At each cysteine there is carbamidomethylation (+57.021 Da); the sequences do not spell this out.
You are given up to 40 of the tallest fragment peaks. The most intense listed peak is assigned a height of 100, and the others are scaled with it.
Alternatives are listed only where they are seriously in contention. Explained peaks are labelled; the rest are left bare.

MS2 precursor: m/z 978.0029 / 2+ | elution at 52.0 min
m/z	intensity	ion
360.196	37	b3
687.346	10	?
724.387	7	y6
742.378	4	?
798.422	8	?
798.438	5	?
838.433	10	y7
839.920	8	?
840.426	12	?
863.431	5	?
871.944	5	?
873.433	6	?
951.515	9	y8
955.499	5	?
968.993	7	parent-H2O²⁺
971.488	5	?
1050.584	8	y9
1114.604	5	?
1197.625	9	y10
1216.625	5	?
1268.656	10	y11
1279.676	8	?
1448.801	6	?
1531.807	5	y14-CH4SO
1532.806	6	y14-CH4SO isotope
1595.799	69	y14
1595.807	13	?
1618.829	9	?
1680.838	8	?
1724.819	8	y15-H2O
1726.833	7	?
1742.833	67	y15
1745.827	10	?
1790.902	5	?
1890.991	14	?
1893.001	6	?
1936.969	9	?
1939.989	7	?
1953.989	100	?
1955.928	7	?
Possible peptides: {"VIM(ox)PTEAM(ox)VLNTFESIK": "99%"}
Elemental formula: C86H143N19O28S2
Calculated monoisotopic mass: 1953.9791 Da
Intensity explained: 46%
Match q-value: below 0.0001
Protein: Insulinase family protein (D1632_06190, A0A3M7L9I9)
Organism: Chryseobacterium nematophagum

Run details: Source organism: Chryseobacterium nematophagum. Proteolysis was carried out with trypsin. Mass spectrometer used: timsTOF HT.